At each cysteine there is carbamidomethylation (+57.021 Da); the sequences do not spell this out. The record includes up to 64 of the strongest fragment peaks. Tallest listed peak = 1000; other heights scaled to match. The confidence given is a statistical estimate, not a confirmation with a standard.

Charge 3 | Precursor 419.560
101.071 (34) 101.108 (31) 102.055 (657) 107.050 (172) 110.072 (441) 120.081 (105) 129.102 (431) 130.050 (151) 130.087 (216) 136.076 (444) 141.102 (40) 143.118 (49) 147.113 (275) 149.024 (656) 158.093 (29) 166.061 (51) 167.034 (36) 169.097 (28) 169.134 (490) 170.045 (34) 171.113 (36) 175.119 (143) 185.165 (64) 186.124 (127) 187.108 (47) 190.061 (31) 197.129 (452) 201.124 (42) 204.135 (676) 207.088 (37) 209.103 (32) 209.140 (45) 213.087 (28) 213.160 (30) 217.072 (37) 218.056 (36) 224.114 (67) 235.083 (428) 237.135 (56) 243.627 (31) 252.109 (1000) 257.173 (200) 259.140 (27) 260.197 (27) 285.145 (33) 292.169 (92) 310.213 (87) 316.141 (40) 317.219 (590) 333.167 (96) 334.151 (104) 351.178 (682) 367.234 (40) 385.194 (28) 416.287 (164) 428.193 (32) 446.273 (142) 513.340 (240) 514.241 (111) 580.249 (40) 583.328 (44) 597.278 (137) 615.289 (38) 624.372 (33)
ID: NHVYTEPVLGK
Match probability: 0.99
Chemical formula: C57H89N15O17 | Share of listed intensity explained: 79% | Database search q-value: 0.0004 | Observed mass: 1255.658 Da
Peak labels:
101.108	imm K
102.055	imm E
110.072	imm H
129.102	y1-H2O+
130.087	y1-NH3+
136.076	imm Y
143.118	int. LG-CO
147.113	y1+
169.134	int. PV-CO
171.113	int. LG
185.165	int. VL-CO
186.124	y2-H2O+
187.108	y2-NH3+
197.129	int. PV
204.135	y2+
209.140	int. HV-CO
213.160	int. VL
224.114	a2+
235.083	b2-NH3+
237.135	int. HV
252.109	b2+
257.173	y5++
310.213	int. PVL
317.219	y3+
333.167	b3-H2O+
334.151	b3-NH3+
351.178	b3+
367.234	int. PVLG
416.287	y4+
513.340	y5+
514.241	b4+
597.278	b5-H2O+
615.289	b5+
624.372	y6-H2O+

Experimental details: Taxonomy: Rattus norvegicus. The digestion used trypsin.